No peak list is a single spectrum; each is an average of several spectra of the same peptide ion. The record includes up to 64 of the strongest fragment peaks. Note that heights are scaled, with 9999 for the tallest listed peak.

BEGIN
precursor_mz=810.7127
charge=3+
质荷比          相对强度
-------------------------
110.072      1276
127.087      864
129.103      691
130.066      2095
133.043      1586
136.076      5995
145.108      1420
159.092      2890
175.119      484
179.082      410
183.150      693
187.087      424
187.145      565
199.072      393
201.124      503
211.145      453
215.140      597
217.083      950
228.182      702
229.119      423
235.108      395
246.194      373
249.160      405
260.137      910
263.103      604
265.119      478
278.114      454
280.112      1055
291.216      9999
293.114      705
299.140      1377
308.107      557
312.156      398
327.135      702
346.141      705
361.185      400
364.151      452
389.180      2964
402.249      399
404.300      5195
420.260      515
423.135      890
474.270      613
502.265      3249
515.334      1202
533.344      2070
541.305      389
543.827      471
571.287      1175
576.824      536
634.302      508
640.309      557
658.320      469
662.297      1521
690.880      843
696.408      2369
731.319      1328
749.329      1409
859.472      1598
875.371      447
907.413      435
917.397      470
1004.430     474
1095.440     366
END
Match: [+144.1021]-DEIC[+57.0215]SWC[+57.0215]FDTLYYELK[+144.1021] (99%)
Modified residues: an iTRAQ 4-plex tag on the N-terminus, carbamidomethylation on C4, carbamidomethylation on C7 and an iTRAQ 4-plex tag on K16 | Theoretical neutral mass: 2429.1163 Da | Explained intensity: 77% | Backbone bonds with an ion: 11 of 15 | Residues whose order the peaks leave open: W6-C7, F8-L11
Fragment annotation: 133.043 -> imm C(cam); 136.076 -> imm Y; 145.108 -> whole tag; 159.092 -> imm W; 187.145 -> int TL-CO; 199.072 -> int DT-H2O; 215.140 -> int TL; 217.083 -> int DT; 235.108 -> int FD-CO; 260.137 -> b1; 263.103 -> int FD; 265.119 -> int YE-CO; 280.112 -> int C[+57.0215]F-CO; 291.216 -> y1; 293.114 -> int YE; 299.140 -> int YY-CO; 308.107 -> int C[+57.0215]F; 327.135 -> int YY; 346.141 -> int FDT-H2O; 361.185 -> a2; 364.151 -> int FDT; 389.180 -> b2; 404.300 -> y2; 423.135 -> int C[+57.0215]FD; 474.270 -> a3; 502.265 -> b3; 515.334 -> y3-H2O; 533.344 -> y3; 634.302 -> a4; 662.297 -> b4; 696.408 -> y4; 731.319 -> b5-H2O; 749.329 -> b5; 859.472 -> y5; 917.397 -> b6-H2O; 1095.440 -> b7

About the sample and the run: Biological source: Plasmodium falciparum. Fragmentation mode: HCD.